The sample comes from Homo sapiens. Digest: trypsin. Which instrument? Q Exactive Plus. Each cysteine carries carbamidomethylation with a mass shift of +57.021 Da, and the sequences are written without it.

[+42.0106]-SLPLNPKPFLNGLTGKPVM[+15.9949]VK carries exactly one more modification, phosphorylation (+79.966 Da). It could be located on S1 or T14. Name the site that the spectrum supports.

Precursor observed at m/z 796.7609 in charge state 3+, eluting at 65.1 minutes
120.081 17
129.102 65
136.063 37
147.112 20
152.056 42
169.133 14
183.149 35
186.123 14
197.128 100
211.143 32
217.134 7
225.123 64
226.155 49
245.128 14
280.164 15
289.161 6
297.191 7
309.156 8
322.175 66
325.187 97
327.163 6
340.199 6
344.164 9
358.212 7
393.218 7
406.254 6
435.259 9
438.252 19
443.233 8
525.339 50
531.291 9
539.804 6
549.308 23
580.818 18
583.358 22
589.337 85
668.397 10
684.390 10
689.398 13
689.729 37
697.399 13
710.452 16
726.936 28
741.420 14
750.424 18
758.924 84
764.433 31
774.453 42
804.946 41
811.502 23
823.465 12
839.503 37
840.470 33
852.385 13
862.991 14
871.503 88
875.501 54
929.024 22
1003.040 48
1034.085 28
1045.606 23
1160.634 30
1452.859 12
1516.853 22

Ion(s) y8(2+) at 438.252, y8 at 875.501 and y10 at 1045.606: match for S1, no match for T14. The peptide is [+42.0106]-S[+79.9663]LPLNPKPFLNGLTGKPVM[+15.9949]VK, with the modification on S1.

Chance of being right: 99%
Labelled peaks:
m/z 120.081: imm. F
m/z 129.102: y1-18
m/z 147.112: y1
m/z 225.123: b2-98
m/z 322.175: b3-98
m/z 325.187: internal-PLN
m/z 340.199: internal-NPK
m/z 344.164: internal-PVM[+15.9949]
m/z 358.212: internal-PFL
m/z 393.218: y3
m/z 406.254: y8-64(2+)
m/z 435.259: b4-98
m/z 438.252: y8(2+)
m/z 443.233: internal-PVM[+15.9949]V
m/z 525.339: y5-64
m/z 583.358: internal-PKPFL
m/z 589.337: y5
m/z 689.398: y19(3+)
m/z 697.399: internal-PKPFLN
m/z 710.452: y7-64
m/z 726.936: y14-64(2+)
m/z 750.424: y14-17(2+)
m/z 758.924: y14(2+)
m/z 774.453: y7
m/z 811.502: y8-64
m/z 839.503: y16-64(2+)
m/z 862.991: y16-17(2+)
m/z 871.503: y16(2+)
m/z 875.501: y8
m/z 1045.606: y10
m/z 1452.859: y14-64
m/z 1516.853: y14